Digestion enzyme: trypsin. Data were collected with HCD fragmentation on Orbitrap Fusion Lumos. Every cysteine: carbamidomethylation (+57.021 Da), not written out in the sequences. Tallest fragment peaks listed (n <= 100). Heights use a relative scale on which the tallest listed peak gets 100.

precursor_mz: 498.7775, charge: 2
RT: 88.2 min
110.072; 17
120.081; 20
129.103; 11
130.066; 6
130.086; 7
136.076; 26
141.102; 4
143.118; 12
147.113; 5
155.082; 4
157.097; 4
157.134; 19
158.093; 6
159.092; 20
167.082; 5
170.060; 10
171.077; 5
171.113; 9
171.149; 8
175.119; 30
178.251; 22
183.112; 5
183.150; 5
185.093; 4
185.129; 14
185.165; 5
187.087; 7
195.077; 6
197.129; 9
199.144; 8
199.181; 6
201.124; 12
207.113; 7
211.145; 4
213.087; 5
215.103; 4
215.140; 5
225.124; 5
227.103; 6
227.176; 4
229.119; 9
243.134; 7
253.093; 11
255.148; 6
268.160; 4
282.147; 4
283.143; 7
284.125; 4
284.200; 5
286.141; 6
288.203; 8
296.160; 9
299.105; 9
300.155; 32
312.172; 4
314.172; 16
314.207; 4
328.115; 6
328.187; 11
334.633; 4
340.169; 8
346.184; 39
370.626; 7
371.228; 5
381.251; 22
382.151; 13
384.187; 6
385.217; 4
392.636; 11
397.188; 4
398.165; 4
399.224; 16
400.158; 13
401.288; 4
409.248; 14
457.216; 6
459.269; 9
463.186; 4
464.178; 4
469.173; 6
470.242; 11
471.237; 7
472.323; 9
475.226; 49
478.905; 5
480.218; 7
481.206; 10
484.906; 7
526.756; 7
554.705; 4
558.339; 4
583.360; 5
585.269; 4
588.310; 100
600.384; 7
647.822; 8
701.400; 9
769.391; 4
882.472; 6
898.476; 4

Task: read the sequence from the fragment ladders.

Neutral precursor mass: 995.540 Da, from m/z 498.7775 at charge 2+.

y series, read from the C-terminus, beginning at water plus a proton (19.018):
y1 175.119: +156.101 = R
y? 346.184: +171.065 = a gap that may be G + N (this step gives no order)
y? 475.226: +129.042 = E
y? 588.310: +113.084 = L/I
y? 701.400: +113.090 = L/I
Last y ion to whole peptide (MH+): 295.15 = an open gap

b series (read from the N-terminus; start 1.007, a proton):
b? 225.124: +224.117 = an open gap
b? 296.160: +71.036 = A
b? 409.248: +113.088 = L/I

Sequence with mass gaps: <gap 224.117>ALLE<gap 171.065>R. Read L as L or I.

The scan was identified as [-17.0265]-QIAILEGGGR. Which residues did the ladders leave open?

224.117 Da is [-17.0265]-QI, whose residues add up to 224.116.
171.065 Da is GGG, whose residues add up to 171.064.
The whole peptide comes to 995.540 Da, against 995.540 measured.

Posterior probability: 99%
Peaks accounted for: y1-17 = 158.093 | y1 = 175.119 | a2 = 197.129 | b2-18 = 207.113 | b2 = 225.124 | internal-LEG-18 = 282.147 | y6-17^2 = 286.141 | b3 = 296.160 | internal-LEG = 300.155 | y4 = 346.184 | a4 = 381.251 | b4 = 409.248 | y5-18 = 457.216 | y5 = 475.226 | y6 = 588.310 | y7 = 701.400